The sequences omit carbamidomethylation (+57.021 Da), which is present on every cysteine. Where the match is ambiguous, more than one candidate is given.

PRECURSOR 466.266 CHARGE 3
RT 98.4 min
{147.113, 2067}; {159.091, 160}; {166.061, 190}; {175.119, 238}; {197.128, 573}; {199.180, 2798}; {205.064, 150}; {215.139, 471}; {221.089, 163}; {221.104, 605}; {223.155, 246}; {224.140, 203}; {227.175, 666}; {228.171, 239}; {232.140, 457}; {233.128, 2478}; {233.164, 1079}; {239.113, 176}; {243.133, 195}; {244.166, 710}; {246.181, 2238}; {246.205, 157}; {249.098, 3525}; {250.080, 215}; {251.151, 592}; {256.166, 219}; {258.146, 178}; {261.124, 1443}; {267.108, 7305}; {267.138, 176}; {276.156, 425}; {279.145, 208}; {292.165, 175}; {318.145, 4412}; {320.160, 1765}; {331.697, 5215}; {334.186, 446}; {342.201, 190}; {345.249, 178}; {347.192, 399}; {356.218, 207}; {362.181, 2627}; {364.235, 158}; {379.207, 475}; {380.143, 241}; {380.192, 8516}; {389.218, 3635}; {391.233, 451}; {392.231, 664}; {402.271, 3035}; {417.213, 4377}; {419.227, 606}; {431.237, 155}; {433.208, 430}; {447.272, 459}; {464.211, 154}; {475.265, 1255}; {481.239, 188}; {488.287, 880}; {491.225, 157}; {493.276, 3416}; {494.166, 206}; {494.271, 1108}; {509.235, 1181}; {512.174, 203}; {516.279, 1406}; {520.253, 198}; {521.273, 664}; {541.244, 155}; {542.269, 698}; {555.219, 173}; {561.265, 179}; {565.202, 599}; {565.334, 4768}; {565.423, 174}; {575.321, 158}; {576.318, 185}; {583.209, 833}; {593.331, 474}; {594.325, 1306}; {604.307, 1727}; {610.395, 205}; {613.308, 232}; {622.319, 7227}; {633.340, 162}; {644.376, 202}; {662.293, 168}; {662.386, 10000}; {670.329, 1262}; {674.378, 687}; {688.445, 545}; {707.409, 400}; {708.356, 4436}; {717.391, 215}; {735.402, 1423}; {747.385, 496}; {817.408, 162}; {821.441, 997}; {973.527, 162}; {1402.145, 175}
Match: EHIIEIPYGVVK (near certain, 99%)
Elemental formula: C66H105N15O18
Calculated mass: 1395.7762 Da
Share of listed intensity explained: 73%
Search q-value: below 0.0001
Source protein: Mannose-1-phosphate guanyltransferase (Bd1685, Q6MME9)
Organism: Bdellovibrio bacteriovorus
Order not shown by the fragments: E1-H2
Fragment matches:
147.113  y1
246.181  y2
345.249  y3
402.271  y4
565.334  y5
662.386  y6
331.697  y6²⁺
267.108  b2
380.192  b3
493.276  b4
622.319  b5
735.402  b6
228.171  y2-H2O
249.098  b2-H2O
362.181  b3-H2O
475.265  b4-H2O
604.307  b5-H2O
717.391  b6-H2O
239.113  a2
594.325  a5
707.409  a6
199.180  internal-II-CO
215.139  internal-IE-CO
223.155  internal-HI-CO
227.175  internal-II
233.128  internal-PY-CO
243.133  internal-IE
251.151  internal-HI
256.166  internal-GVV
261.124  internal-PY
318.145  internal-PYG
320.160  internal-YGV
356.218  internal-IIE
364.235  internal-HII
417.213  internal-PYGV
419.227  internal-YGVV
516.279  internal-PYGVV

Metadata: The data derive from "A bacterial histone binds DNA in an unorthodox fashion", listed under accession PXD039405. Experimental condition: organism: Bdellovibrio bacteriovorus; material: cells; extract: whole cell extract; method: Q Exactive, HCD, 120 min gradient. Proteolysis was carried out with trypsin. The data were collected using HCD fragmentation.